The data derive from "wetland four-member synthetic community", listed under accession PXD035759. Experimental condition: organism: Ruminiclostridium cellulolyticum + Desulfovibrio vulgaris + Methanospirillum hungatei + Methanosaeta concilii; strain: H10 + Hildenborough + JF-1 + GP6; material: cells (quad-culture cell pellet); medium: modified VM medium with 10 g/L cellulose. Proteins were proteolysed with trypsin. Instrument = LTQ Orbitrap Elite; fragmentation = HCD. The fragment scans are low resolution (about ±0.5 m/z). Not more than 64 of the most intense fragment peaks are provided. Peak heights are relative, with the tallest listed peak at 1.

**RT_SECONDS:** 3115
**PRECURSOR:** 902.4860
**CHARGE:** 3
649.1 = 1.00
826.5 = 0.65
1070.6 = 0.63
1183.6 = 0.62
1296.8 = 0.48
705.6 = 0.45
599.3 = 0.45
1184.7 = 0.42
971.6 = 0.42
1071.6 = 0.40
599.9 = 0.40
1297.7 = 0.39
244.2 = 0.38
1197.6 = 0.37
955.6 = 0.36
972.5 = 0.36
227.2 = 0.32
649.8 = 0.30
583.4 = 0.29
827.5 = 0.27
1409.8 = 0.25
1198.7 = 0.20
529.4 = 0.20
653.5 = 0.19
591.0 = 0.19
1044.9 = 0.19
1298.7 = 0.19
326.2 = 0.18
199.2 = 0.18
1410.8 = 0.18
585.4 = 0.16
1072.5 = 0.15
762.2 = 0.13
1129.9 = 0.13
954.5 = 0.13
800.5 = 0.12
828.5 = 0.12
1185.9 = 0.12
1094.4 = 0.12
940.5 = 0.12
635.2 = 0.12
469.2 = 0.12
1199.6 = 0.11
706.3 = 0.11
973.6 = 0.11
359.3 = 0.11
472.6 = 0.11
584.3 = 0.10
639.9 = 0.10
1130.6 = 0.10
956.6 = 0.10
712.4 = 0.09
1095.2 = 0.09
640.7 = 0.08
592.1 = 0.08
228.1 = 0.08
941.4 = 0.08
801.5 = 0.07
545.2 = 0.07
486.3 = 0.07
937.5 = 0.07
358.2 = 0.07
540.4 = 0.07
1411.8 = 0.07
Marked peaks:
mz,ion
227.2,y2-NH3
244.2,y2
359.3,y3
469.2,b5
486.3,b10++
529.4,y5
540.4,b6
599.3,b12++
649.1,b13++ or y12++
653.5,b7
705.6,y13++ or b14++
712.4,y7-NH3
762.2,b15++
800.5,b8
801.5,b8 iso1
826.5,y8
827.5,y8 iso1
937.5,y9-H2O
940.5,b18++
954.5,b10-NH3
955.6,y9
956.6,y9 iso1
971.6,b10
1070.6,y10
1071.6,y10 iso1
1183.6,y11
1184.7,y11 iso1
1197.6,b12
1198.7,b12 iso1
1296.8,y12
1297.7,y12 iso1
1409.8,y13 or b14
Shortlist:
  VGLAQALM[Oxidation]GNPEVLILDEPTVGLDPK | 99%
Modifications: oxidation on M8
Theoretical neutral mass: 2704.4357 Da
Cleavages seen: 14 of 25
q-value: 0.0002
Protein match: ABC transporter related (Ccel_0295, B8I5A2)